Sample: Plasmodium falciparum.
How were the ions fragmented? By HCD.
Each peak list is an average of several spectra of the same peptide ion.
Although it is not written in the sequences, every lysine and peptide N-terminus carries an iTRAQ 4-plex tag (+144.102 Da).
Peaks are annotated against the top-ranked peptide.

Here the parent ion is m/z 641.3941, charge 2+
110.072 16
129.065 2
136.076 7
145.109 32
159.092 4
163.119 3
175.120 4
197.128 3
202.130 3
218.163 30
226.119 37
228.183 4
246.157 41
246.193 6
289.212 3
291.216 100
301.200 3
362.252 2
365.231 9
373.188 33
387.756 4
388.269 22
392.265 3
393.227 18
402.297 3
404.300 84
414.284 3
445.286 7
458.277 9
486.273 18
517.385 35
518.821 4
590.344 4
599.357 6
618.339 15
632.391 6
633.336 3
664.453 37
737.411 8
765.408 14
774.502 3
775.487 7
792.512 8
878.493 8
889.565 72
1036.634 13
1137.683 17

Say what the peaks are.
291.216 [y1 +K] | 404.300 [y2 +I] | 517.385 [y3 +I] | 664.453 [y4 +F] | 792.512 [y5 +Q] | 889.565 [y6 +P] | 445.286 [y6++] | 1036.634 [y7 +F] | 518.821 [y7++] | 246.157 [b1 +T] | 393.227 [b2 +F] | 618.339 [b4 +PQ] | 765.408 [b5 +F] | 878.493 [b6 +I] | 775.487 [y5-NH3] | 218.163 [a1] | 365.231 [a2] | 590.344 [a4] | 737.411 [a5] | 632.391 [parent-H2O++] | 226.119 [int. PQ] | 373.188 [int. FPQ] | 486.273 [int. PQFI] | 599.357 [int. PQFII] | 145.109 [whole tag]

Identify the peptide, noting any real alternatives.
TFPQFIIK (almost certain, 99%)